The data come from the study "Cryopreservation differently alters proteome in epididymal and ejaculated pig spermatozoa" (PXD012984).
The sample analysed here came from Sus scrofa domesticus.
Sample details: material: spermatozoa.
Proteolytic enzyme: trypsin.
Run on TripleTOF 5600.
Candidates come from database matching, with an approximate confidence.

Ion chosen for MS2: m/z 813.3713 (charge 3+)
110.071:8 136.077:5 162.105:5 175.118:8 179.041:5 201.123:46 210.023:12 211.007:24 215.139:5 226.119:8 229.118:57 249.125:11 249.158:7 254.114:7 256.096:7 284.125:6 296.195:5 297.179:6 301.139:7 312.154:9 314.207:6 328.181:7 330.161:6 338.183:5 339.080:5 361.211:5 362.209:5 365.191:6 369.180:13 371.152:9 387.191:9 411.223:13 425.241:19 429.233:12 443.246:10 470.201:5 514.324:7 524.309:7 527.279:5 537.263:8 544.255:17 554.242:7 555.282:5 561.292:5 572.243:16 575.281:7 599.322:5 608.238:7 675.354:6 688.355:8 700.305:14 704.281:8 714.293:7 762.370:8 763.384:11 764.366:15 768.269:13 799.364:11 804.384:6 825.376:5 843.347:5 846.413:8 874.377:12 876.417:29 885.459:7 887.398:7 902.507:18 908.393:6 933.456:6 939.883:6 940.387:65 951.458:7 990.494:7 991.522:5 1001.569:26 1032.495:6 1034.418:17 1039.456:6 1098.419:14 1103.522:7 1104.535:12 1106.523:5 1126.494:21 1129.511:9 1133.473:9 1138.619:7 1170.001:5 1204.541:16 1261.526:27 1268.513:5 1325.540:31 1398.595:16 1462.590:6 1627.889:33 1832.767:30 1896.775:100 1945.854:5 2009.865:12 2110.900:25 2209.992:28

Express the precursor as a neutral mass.
Mass (neutral) 2437.092 Da, computed as (m/z − 1.00728) × 3.

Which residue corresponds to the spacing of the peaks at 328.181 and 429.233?
That is a gap of 101.052, so it matches threonine (T) (residue mass 101.048).

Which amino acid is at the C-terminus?
It is arginine (R).

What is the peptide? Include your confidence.
VEVTLPSSYHGAVC(cam)GLC(cam)GNM(ox)DR
Probability: 99%

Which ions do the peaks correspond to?
- y1, 175.118
- y5, 608.238
- y6, 768.269
- y9, 1098.419
- y11, 1268.513
- y12, 1325.540
- y13, 1462.590
- y17, 1896.775
- y18, 2009.865
- y19, 2110.900
- y20, 2209.992
- y21++, 1170.001
- b2, 229.118
- b3, 328.181
- b4, 429.233
- y6-CH4SO, 704.281
- y8-CH4SO, 874.377
- y10-CH4SO, 1133.473
- y13-CH4SO, 1398.595
- y17-CH4SO, 1832.767
- y17-H2O++, 939.883
- y17-NH3++, 940.387
- y18-CH4SO, 1945.854
- b4-H2O, 411.223
- b5-H2O, 524.309
- a2, 201.123
- VTL-H2O internal, 296.195
- VTL internal, 314.207
- HGAV internal, 365.191
- EVTL internal, 443.246
- PSSYH internal, 572.243
- imm H, 110.071
- imm Y, 136.077

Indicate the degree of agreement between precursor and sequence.
By calculation the m/z is 813.3681, which means an error of +3.9 ppm.

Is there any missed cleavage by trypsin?
No missed sites.